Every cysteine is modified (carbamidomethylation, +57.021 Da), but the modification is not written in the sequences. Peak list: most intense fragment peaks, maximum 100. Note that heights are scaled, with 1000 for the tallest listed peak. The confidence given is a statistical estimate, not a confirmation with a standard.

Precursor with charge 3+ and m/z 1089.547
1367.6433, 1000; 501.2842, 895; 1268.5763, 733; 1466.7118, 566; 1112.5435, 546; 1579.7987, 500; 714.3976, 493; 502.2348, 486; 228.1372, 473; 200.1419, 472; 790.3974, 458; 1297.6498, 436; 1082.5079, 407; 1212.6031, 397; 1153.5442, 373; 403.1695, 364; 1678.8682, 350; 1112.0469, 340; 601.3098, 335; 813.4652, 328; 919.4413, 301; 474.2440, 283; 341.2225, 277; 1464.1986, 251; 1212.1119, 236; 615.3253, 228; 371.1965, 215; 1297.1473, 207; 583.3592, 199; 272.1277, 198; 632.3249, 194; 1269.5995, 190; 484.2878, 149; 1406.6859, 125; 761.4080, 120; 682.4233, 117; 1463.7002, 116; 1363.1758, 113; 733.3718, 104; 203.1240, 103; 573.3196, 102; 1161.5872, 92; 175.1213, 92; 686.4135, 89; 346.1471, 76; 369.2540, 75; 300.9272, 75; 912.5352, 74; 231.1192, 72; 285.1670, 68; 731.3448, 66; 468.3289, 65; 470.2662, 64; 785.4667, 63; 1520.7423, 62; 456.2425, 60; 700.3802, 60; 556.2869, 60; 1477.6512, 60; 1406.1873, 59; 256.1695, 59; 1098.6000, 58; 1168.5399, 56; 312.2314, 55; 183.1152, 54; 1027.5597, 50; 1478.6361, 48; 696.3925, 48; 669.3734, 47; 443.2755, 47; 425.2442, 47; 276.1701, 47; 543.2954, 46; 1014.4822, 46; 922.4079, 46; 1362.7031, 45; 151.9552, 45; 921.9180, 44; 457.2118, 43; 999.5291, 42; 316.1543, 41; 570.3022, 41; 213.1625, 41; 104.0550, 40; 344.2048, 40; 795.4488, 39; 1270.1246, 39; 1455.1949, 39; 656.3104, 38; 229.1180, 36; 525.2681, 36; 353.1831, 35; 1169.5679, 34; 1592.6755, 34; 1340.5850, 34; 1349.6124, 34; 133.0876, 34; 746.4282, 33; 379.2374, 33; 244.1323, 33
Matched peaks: 104.0550 immonium M | 175.1213 y1+ | 200.1419 a2+ | 228.1372 b2+ | 341.2225 b3+ | 456.2425 b4+ | 525.2681 b5-H2O+ | 656.3104 b6-H2O+ | 731.3448 b7+ | 761.4080 y6+ | 921.9180 y15++ | 1112.0469 y19++ | 1112.5435 y19++ isotope | 1161.5872 y20++ | 1168.5399 y9+ | 1212.1119 y21++ | 1212.6031 y21++ isotope | 1297.1473 y23++ | 1297.6498 y23++ isotope | 1340.5850 y11+ | 1406.1873 y25++ | 1406.6859 y25++ isotope | 1455.1949 y26-NH3++ | 1463.7002 y26++ | 1464.1986 y26++ isotope | 1477.6512 y12+ | 1592.6755 y13+
Possible sequences:
* NLIDSMGITVPVALHLDHGDYEDALECIR [90%]
Chemical formula: C141H224N38O47S2 | Theoretical neutral mass: 3265.5747 Da | Explained intensity: 28% | Backbone bonds with an ion: 15 of 28 | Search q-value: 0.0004 | Source protein: Class II fructose-bisphosphate aldolase (RAK27_14945, A0AAW9KCY8) | Measured neutral mass: 3265.619 Da
Probable second peptide in the scan: MVDGVVLVVDAYEGTMPQTR (2+), giving 231.1192 b2+ | 276.1701 y2+ | 346.1471 b3+ | 403.1695 b4+ | 501.2842 y4+ | 502.2348 b5+ | 601.3098 b6+ | 632.3249 y5+ | 733.3718 y6+ | 790.3974 y7+ | 813.4652 b8+ | 912.5352 b9+ | 919.4413 y8+ | 1027.5597 b10+ | 1082.5079 y9+ | 1098.6000 b11+ | 1153.5442 y10+ | 1268.5763 y11+ | 1367.6433 y12+ | 1466.7118 y13+ | 1579.7987 y14+ | 1678.8682 y15+

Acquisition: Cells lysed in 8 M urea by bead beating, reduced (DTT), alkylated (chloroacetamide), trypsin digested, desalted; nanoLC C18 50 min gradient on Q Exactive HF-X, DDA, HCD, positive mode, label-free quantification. Recorded for this sample: material: bacterial cells; medium: meat simulation medium; time: exponential growth phase. Proteins were subjected to digestion with trypsin. Fragmentation by HCD; spectra measured on Q Exactive HF-X.